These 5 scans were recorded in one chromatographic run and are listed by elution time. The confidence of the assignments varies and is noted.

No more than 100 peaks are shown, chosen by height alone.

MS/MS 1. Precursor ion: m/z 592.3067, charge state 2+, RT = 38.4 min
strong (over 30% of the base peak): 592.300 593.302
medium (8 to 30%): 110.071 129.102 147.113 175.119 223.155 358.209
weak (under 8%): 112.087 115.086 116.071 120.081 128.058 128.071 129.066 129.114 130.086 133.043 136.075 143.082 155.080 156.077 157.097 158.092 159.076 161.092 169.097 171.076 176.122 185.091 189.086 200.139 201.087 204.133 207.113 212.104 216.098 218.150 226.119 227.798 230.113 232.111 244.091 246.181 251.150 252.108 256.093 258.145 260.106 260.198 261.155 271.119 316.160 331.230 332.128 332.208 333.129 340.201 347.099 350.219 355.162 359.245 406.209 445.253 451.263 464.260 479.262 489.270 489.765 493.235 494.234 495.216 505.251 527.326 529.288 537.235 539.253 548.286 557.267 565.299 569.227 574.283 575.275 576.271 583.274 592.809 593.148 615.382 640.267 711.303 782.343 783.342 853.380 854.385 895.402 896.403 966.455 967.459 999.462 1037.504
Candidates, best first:
1) STQDHAAAAIAK 99%
Assigned peaks: imm. H at 110.071, y1-H2O at 129.102, y1-NH3 at 130.086, y1 at 147.113, a2 at 161.092, b2-H2O at 171.076, b2 at 189.086, y2-H2O at 200.139, y2 at 218.150, y3 at 331.230, y10-H2O^2 at 489.270, y6-NH3 at 527.326, b5 at 569.227, y7 at 615.382, b6 at 640.267, b7 at 711.303, b8 at 782.343, b8 iso1 at 783.342, b9 at 853.380, b9 iso1 at 854.385, b10 at 966.455, b11 at 1037.504

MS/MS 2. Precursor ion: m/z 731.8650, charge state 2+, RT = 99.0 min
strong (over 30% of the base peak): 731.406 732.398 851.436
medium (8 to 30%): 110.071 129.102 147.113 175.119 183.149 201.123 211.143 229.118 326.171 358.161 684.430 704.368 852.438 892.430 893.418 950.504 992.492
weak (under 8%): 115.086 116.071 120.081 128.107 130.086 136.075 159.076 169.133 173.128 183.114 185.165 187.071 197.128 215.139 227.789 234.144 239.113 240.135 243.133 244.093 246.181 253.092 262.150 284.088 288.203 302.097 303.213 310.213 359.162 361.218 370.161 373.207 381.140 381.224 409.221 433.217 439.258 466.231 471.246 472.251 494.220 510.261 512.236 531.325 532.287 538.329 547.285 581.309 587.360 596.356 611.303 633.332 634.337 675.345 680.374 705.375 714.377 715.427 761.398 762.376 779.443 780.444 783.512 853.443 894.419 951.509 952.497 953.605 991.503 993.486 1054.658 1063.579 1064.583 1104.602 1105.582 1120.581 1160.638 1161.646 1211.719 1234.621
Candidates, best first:
1) DIELVMSQAN(+0.98)VSR 75%
2) DIELVMSQ(+0.98)ANVSR 20%
Localization is not certain.
Assigned peaks, assuming the first: y1 at 175.119, a2 at 201.123, b2 at 229.118, y2 at 262.150, b3 at 358.161, b3 iso1 at 359.162, y3 at 361.218, b4 at 471.246, b4 iso1 at 472.251, y5 at 547.285, y6 at 675.345, y7 at 762.376, y8 at 893.418, y8 iso1 at 894.419, y9 at 992.492, y10 at 1105.582, y11 at 1234.621

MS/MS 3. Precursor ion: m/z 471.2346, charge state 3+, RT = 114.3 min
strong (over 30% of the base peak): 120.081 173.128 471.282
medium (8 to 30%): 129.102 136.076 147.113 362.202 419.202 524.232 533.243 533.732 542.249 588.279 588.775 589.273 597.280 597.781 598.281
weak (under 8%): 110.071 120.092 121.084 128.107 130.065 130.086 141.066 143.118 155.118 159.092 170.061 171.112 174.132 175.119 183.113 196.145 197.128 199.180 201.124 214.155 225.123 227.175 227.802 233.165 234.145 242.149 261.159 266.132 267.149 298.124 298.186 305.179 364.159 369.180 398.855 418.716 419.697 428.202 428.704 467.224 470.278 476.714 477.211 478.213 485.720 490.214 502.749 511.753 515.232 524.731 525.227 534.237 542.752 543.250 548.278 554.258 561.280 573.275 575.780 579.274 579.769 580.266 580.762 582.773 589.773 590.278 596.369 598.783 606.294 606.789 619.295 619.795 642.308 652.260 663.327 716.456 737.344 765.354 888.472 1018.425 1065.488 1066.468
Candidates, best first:
1) SIQLDGLVWGASK and a calcium ion in place of two protons (+37.947 Da), position not fixed by the fragments 90%
Assigned peaks: y1-H2O at 129.102, y1-NH3 at 130.086, y1 at 147.113, imm. W at 159.092, a2 at 173.128, a2 iso1 at 174.132, b2-H2O at 183.113, b2 at 201.124, y2 at 234.145, y5-NH3^2 at 266.132, y3 at 305.179, y4 at 362.202, y9-H2O^2 at 476.714, y9-NH3^2 at 477.211, y9^2 at 485.720, y5 at 548.278, y11-H2O^2 at 597.280, y11-NH3^2 at 597.781, y11-NH3^2 iso1 at 598.281, y11-NH3^2 iso2 at 598.783, y11^2 at 606.294, b6 at 652.260, b7 at 765.354, y10-H2O at 1065.488

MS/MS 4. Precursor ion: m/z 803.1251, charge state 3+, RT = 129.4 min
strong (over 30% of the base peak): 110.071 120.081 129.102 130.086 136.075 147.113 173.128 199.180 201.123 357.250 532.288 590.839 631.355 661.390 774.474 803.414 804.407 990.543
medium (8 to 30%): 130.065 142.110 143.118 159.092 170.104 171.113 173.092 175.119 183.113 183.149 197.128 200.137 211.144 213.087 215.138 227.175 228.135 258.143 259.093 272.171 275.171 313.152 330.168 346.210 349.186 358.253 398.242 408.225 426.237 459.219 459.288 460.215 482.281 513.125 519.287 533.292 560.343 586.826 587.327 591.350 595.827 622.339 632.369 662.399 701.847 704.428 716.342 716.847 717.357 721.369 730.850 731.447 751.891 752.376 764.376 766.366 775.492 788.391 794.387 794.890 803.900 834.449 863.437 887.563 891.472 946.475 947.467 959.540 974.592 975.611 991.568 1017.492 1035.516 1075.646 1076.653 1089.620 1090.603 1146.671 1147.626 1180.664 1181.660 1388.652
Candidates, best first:
1) LLNDQHLGVVTAATSLITTLAQK 99%
Assigned peaks: imm. H at 110.071, y1-H2O at 129.102, y1-NH3 at 130.086, y1 at 147.113, a2 at 199.180, b2 at 227.175, y2-NH3 at 258.143, y2 at 275.171, y3 at 346.210, y4 at 459.288, y5 at 560.343, b11-H2O^2 at 586.826, b11-H2O^2 iso1 at 587.327, b11^2 at 595.827, b12-H2O^2 at 622.339, b12^2 at 631.355, y6 at 661.390, y6 iso1 at 662.399, b6 at 721.369, b15-H2O^2 at 751.891, y7 at 774.474, b7 at 834.449, y8 at 887.563, b8 at 891.472, y9 at 974.592, b9 at 990.543, y10 at 1075.646, y10 iso1 at 1076.653, b10 at 1089.620, y11 at 1146.671, y22^2 at 1147.626

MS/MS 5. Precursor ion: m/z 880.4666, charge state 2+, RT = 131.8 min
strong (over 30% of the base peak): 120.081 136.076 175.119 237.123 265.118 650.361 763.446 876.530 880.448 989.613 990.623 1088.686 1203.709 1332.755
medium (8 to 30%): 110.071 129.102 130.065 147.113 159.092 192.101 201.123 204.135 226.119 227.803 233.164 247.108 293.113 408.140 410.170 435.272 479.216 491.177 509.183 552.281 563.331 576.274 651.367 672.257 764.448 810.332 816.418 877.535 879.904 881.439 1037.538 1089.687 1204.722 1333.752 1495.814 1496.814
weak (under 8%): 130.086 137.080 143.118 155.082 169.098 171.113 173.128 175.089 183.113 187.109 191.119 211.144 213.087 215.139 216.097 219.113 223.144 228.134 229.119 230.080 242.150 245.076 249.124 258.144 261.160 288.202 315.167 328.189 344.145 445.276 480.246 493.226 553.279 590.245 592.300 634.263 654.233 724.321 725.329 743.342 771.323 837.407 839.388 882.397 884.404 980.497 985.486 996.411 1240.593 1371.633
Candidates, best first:
1) YTYEDVLLLSQFIR 99%
Assigned peaks: imm. F at 120.081, imm. Y at 136.076, imm. Y iso1 at 137.080, internal LS-CO at 173.128, y1 at 175.119, internal LS-H2O at 183.113, internal LS at 201.123, internal SQ at 216.097, internal FI-CO at 233.164, a2 at 237.123, internal ED at 245.076, b2-H2O at 247.108, internal FI at 261.160, b2 at 265.118, y2 at 288.202, internal YE at 293.113, internal DVL at 328.189, internal EDV at 344.145, internal YED at 408.140, b3-H2O at 410.170, y3 at 435.272, y4 at 563.331, y5 at 650.361, y5 iso1 at 651.367, b5 at 672.257, y6 at 763.446, y6 iso1 at 764.448, b6 at 771.323, y7 at 876.530, y7 iso1 at 877.535, b7 at 884.404, y8 at 989.613, y8 iso1 at 990.623, y9 at 1088.686, y9 iso1 at 1089.687, y10 at 1203.709, y10 iso1 at 1204.722, y11 at 1332.755, y11 iso1 at 1333.752, y12 at 1495.814, y12 iso1 at 1496.814

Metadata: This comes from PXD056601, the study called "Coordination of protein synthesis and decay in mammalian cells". This one is from Mus musculus. The proteins had been digested by trypsin. The peptide ions were fragmented by HCD; the mass spectrometer was Orbitrap Exploris 480.